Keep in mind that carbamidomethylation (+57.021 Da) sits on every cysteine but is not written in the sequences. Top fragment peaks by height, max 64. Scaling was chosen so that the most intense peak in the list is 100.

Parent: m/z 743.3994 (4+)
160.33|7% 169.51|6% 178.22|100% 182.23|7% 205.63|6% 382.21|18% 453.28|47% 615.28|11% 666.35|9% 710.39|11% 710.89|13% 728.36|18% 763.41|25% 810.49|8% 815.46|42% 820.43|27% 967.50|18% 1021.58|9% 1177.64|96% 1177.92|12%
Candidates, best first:
#1 IGEWELIQESGVPLK[+114.0429]PLFGPGYTGIR	fairly confident
Mass error: +1.1 ppm
Protein's organism: Homo sapiens
Neutral mass: 2969.568 Da
Order not shown by the fragments: I1-E5, I7-V12, P13-L14, P16-L17, G21-R26
Ion assignments:
* 382.21 = y7^2
* 453.28 = PLK[+114.0429] internal
* 615.28 = b5
* 666.35 = y6
* 710.39 = y12^2
* 710.89 = y12^2 M+1
* 728.36 = b6
* 763.41 = y7
* 810.49 = PLK[+114.0429]PLF internal
* 815.46 = y14^2
* 820.43 = y8
* 967.50 = y9
* 1177.64 = y11

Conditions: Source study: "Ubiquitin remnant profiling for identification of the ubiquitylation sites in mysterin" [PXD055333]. organism=Homo sapiens. The digest was prepared with trypsin. Instrument: Orbitrap Fusion Lumos; fragmentation: HCD.